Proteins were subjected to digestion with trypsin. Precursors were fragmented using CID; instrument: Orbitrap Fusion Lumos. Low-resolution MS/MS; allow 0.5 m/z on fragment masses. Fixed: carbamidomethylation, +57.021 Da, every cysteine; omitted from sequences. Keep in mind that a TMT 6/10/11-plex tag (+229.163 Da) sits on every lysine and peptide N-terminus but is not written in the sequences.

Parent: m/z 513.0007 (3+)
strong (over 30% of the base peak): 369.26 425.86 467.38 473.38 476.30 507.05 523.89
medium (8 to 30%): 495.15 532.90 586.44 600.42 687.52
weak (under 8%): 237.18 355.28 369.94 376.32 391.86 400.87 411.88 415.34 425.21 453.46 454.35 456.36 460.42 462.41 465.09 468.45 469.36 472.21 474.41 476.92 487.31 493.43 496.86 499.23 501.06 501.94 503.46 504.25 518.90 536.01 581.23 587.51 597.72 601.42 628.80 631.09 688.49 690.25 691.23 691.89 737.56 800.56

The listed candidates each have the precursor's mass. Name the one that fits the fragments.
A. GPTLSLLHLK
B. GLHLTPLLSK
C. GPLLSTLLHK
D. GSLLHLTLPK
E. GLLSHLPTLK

Answer: D

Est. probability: 0.99
What each peak is:
y1 376.32
y2 473.38
y3 586.44
y4 687.52
y5 800.56
b4 600.42
b5 737.56
b5++ 369.26
b6++ 425.86
b7++ 476.30
b8++ 532.90
y2-NH3 456.36
b7-H2O++ 467.38
b8-H2O++ 523.89
prec-H2O+++ 507.05
y2 iso1 474.41
y3 iso1 587.51
b4 iso1 601.42
y4 iso1 688.49